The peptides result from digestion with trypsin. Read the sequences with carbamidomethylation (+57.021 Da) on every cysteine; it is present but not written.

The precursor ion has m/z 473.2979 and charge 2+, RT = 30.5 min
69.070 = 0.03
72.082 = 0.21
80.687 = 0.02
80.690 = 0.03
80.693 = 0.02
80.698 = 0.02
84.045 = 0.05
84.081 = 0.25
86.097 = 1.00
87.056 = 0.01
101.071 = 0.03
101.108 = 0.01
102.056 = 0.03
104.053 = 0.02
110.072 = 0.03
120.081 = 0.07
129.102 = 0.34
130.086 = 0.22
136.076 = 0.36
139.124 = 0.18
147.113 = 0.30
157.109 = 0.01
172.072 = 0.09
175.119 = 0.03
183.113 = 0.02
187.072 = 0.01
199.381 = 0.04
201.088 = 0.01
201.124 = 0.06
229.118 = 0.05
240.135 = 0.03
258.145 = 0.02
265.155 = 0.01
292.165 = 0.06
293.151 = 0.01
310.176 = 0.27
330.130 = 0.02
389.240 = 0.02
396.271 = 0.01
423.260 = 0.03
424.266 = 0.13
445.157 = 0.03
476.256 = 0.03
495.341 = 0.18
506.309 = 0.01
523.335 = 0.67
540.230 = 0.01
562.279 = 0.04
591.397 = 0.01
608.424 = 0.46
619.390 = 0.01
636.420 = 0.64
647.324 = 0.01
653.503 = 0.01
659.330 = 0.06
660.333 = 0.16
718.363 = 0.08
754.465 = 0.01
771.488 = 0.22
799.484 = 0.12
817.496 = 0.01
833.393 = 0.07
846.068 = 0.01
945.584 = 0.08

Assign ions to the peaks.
{"147.113": "y1 +K", "310.176": "y2 +Y", "423.260": "y3 +I", "424.266": "b4", "523.335": "b5 +V", "636.420": "b6 +I", "799.484": "b7 +Y", "129.102": "y1-H2O", "130.086": "y1-NH3", "292.165": "y2-H2O", "293.151": "y2-NH3", "506.309": "b5-NH3", "619.390": "b6-NH3", "396.271": "a4", "495.341": "a5", "608.424": "a6", "771.488": "a7", "945.584": "precursor", "72.082": "imm(V)", "84.081": "imm(K-NH3)", "86.097": "imm(L/I)", "101.108": "imm(K)", "136.076": "imm(Y)"}

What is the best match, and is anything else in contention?
RGPIVIYK, probability 0.99
Likely interfering peptide: LDAEEIEK (2+), giving b2 229.118, y3 389.240, y5 647.324, y6 718.363, y7 833.393